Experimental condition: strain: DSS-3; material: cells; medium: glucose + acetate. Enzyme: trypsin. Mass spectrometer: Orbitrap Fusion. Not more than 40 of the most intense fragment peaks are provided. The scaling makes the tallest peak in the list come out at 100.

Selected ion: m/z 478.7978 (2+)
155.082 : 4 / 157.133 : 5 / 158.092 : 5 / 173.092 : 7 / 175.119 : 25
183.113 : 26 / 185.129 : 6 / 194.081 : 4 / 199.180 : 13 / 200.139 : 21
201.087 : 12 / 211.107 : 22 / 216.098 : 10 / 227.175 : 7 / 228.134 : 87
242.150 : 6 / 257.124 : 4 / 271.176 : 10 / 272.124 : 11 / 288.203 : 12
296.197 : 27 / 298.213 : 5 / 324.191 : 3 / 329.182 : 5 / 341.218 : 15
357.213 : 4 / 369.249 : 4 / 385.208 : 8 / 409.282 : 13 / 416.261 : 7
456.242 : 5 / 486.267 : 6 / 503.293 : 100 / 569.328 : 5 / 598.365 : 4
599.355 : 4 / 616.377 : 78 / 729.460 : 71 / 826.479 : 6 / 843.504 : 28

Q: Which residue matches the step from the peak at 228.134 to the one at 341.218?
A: Spacing 113.084 -> leucine or isoleucine (L/I), residue mass 113.084.

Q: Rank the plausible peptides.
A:
1) LNLLSQIR 99%

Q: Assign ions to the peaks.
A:
158.09	y1-NH3
175.12	y1
199.18	int(LL-CO)
200.14	a2
211.11	b2-NH3
216.10	int(SQ)
227.18	int(LL)
228.13	b2
242.15	int(QI)
271.18	y2-NH3
288.20	y2
324.19	b3-NH3
329.18	int(LSQ)
341.22	b3
416.26	y3
486.27	y4-NH3
503.29	y4
598.37	y5-H2O
599.36	y5-NH3
616.38	y5
729.46	y6
826.48	y7-NH3
843.50	y7

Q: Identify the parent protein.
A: Glycine--tRNA ligase beta subunit (glyS, Q5LTQ5, Ruegeria pomeroyi), residues 714 to 721.